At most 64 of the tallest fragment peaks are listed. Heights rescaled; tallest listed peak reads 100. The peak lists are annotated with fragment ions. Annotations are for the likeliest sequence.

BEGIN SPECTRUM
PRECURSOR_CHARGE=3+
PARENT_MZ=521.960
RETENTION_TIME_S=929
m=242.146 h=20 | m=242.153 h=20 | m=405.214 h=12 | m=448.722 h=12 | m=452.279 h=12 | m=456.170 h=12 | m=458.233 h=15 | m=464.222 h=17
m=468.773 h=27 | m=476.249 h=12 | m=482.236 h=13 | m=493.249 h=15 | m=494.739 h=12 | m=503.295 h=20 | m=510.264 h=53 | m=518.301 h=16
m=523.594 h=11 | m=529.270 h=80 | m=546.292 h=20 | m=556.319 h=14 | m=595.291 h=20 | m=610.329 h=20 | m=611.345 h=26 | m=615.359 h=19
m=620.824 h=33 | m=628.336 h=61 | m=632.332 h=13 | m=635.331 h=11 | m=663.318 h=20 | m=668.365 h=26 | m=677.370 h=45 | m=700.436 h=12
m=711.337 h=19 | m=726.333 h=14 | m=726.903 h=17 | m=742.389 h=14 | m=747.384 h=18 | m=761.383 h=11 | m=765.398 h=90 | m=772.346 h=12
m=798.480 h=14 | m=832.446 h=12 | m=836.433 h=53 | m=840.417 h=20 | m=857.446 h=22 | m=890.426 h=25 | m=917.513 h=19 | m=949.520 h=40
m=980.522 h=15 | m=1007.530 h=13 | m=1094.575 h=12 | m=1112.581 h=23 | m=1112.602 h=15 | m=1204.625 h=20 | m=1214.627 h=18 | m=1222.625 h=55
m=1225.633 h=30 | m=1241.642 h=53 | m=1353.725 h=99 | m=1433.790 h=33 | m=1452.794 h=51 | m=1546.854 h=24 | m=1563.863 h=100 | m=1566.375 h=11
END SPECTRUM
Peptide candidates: no peptide assigned

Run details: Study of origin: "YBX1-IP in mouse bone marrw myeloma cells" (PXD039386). This sample is of Mus musculus origin. Sample details: material: bone marrow myeloma cells; treatment: immunoprecipitation with anti-YBX1 antibody; extract: YBX1 immunoprecipitate, in-gel trypsin digest. The digest was prepared with trypsin. MS2 spectra: CID, acquired on Q Exactive HF.